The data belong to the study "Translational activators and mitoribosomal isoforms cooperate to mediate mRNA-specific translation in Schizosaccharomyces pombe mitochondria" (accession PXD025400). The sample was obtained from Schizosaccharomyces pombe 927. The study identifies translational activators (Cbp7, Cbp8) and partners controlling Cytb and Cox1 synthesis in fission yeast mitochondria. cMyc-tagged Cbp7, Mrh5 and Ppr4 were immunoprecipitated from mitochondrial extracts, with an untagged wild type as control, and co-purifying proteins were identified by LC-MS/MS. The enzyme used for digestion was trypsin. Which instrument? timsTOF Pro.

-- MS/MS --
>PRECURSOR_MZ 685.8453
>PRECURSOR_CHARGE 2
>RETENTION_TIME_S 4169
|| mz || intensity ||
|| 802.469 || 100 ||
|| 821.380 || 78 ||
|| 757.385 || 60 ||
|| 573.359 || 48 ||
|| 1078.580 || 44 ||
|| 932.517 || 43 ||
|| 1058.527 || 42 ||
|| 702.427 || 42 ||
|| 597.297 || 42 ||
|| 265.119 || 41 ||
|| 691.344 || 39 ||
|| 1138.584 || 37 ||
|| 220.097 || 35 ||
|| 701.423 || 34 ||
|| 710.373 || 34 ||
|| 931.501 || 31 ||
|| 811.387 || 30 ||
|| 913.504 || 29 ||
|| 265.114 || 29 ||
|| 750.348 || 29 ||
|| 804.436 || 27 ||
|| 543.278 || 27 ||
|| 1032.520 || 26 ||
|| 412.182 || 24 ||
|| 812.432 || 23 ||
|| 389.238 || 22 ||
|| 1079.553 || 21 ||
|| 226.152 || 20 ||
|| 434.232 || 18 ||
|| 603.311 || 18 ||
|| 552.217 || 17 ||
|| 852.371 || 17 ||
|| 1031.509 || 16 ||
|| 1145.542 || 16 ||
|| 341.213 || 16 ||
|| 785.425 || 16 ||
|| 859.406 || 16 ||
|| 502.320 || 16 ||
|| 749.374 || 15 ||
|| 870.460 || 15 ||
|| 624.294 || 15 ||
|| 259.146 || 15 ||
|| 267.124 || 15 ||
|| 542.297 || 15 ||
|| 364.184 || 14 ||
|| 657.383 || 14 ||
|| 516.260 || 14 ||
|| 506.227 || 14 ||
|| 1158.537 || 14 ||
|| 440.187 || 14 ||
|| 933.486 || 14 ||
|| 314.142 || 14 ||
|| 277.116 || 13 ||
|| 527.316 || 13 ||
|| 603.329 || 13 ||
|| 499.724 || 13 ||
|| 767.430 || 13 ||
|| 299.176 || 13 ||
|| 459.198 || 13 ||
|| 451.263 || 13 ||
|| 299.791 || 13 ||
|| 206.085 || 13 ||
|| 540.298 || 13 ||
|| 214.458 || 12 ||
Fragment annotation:
389.238 y(3) +LEK
502.320 y(4) +L
573.359 y(5) +A
701.423 y(6) +Q
802.469 y(7) +T
931.501 y(8) +E
1078.580 y(9) +F
440.187 b(3) +EYF
785.425 y(7)-NH3
913.504 y(8)-H2O
265.119 a(2)
412.182 a(3)
506.227 int. FETQ
Leading candidate: EYFETQALLEK (prob. 0.99)
Calculated monoisotopic mass: 1369.6765 Da; Intensity explained: 27%; Bond coverage: 7 of 10; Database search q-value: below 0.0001; Source protein: Endoplasmic reticulum junction formation protein lunapark (lnp1, O94414); Position in protein: 130-140; Organism: Schizosaccharomyces pombe; Precursor neutral mass: 1369.676 Da